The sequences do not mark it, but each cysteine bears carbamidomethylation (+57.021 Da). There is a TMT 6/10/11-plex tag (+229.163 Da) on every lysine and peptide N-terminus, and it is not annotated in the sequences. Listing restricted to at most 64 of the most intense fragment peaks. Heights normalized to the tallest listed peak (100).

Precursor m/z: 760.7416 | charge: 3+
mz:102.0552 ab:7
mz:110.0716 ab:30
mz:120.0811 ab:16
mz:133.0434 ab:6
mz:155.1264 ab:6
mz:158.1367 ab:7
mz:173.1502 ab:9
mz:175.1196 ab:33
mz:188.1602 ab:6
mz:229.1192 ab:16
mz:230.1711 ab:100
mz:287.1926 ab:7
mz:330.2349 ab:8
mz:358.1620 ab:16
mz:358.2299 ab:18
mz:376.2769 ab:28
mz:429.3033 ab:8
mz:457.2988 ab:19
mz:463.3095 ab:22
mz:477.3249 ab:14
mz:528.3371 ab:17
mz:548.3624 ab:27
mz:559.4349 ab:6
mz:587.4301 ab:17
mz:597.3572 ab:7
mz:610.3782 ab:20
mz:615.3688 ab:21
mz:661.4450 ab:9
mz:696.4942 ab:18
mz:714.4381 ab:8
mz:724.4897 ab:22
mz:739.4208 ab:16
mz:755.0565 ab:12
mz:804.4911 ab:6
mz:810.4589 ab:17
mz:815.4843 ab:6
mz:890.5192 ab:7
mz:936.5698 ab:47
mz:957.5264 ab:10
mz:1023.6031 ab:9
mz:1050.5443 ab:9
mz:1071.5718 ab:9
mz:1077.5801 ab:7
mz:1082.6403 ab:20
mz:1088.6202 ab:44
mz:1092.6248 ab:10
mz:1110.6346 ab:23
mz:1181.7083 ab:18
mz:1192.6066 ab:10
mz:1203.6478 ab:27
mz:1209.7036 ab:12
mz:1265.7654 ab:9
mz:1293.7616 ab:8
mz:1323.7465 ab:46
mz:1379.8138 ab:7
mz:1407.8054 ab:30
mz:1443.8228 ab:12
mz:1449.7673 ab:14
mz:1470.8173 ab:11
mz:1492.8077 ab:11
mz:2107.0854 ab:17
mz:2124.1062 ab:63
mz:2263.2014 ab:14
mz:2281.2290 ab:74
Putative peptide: GAVASVTFDDFHKNSAR (secure, 99%)
Mods: only the fixed ones
Chemical formula: C95[13C]8H160N26[15N]2O30
Monoisotopic mass: 2279.2064 Da
Precursor mass error: -1.5 ppm
Explained intensity: 33%
Backbone bonds with an ion: 11 of 16
Organism: Homo sapiens
Observed mass: 2279.203 Da
Order taken from the database: F8-D9, F11-H12, K13-A16
Fragment assignments:
- y1, 175.1196
- y5, 804.4911
- y7, 1088.6202
- y8, 1203.6478
- b1, 287.1926
- b2, 358.2299
- b3, 457.2988
- b4, 528.3371
- b5, 615.3688
- b6, 714.4381
- b7, 815.4843
- b9, 1077.5801
- b10, 1192.6066
- b5-H2O, 597.3572
- a2, 330.2349
- a3, 429.3033
- imm H, 110.0716
- imm F, 120.0811
- intact tag, 230.1711

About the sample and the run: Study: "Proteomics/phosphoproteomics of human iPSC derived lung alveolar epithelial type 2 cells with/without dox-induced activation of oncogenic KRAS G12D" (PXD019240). The sample was taken from Homo sapiens. Experimental condition: strain: iPSC line with NKX2-1 GFP and SFTPC tdTomato reporters; material: iPSC-derived alveolar epithelial type 2 cells; genotype: doxycycline-inducible KRAS G12D in AAVS1; extract: whole proteome; tmt mix: doxycycline vs vehicle. The protease used was trypsin. The instrument was Q Exactive HF-X. The software merged each recognised isotope cluster into one peak at charge 1.